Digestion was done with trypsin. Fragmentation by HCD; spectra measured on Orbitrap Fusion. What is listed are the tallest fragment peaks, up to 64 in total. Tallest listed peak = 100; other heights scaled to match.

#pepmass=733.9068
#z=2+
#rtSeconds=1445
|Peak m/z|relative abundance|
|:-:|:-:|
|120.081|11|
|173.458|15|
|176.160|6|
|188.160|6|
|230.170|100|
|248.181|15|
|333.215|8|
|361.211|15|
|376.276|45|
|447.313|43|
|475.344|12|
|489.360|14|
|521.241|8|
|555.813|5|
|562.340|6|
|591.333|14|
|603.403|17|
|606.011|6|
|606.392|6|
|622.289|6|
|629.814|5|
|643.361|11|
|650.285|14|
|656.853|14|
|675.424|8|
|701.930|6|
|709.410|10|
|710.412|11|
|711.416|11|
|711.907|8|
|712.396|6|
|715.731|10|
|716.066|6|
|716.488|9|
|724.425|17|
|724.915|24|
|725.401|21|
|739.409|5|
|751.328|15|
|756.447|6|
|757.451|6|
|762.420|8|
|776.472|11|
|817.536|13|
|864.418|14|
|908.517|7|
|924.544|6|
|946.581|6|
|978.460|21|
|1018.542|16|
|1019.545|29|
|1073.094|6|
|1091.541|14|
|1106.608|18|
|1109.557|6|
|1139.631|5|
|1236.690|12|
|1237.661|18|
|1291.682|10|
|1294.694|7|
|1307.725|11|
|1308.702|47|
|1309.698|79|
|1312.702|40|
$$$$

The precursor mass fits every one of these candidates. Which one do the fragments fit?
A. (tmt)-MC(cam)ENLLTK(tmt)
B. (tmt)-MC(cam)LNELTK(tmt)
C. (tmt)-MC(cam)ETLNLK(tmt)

Answer: C
Matched b and y ions per candidate: 8 for A, 6 for B and 14 for C.

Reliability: secure, 99%
Marked peaks: 376.28 y1; 489.36 y2; 603.40 y3; 716.49 y4; 817.54 y5; 946.58 y6; 1106.61 y7; 361.21 b1; 521.24 b2; 650.29 b3; 751.33 b4; 864.42 b5; 978.46 b6; 1091.54 b7; 333.22 a1; 622.29 a3; 725.40 prec-NH3 2+; 230.17 whole tag